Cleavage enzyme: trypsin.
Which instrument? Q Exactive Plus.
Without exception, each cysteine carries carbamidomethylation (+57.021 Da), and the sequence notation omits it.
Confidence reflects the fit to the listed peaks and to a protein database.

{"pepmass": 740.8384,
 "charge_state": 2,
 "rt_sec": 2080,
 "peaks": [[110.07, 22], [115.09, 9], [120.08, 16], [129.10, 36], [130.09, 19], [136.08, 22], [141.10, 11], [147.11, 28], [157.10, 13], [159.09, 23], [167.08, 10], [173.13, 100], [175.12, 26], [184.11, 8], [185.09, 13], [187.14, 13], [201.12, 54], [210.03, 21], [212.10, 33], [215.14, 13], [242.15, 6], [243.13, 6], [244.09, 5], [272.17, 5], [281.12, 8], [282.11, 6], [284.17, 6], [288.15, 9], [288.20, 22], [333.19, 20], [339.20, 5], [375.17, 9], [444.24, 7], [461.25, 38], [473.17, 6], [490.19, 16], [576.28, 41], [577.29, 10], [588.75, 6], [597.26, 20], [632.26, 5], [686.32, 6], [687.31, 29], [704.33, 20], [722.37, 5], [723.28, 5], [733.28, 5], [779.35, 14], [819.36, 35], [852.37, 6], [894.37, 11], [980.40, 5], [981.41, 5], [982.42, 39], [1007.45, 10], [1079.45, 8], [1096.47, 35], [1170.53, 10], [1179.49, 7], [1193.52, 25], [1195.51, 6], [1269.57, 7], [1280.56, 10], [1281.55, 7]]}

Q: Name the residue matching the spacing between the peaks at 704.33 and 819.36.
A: The step is 115.03; aspartate (D) has residue mass 115.03 and matches it.

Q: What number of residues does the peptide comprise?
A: Its length is 13 residues.

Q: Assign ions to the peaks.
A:
129.10: y1-H2O
130.09: y1-NH3
136.08: Imm-Y
147.11: y1
157.10: int(SP-CO)
159.09: Imm-W
167.08: int(SP-H2O)
173.13: a2
184.11: int(PN-CO)
185.09: int(SP)
201.12: b2
212.10: int(PN)
244.09: int(DQ)
288.15: b3
333.19: y2
375.17: int(PNY)
461.25: y4
490.19: int(PNYD)
576.28: y5
588.75: y10-NH3++
597.26: y10++
632.26: y11-NH3++
686.32: y6-H2O
687.31: y6-NH3
704.33: y6
733.28: int(PNYDQD)
819.36: y7
982.42: y8
1079.45: y9-NH3
1096.47: y9
1193.52: y10
1280.56: y11

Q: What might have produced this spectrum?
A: SLSPNYDQDGAWK
P(correct): 0.99

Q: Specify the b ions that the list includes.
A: b2 and b3.

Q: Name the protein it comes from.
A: Binder of sperm 1 (rsvp14, B7VBV2), residues 115 to 127 (not unique: other genes encoding it, 1).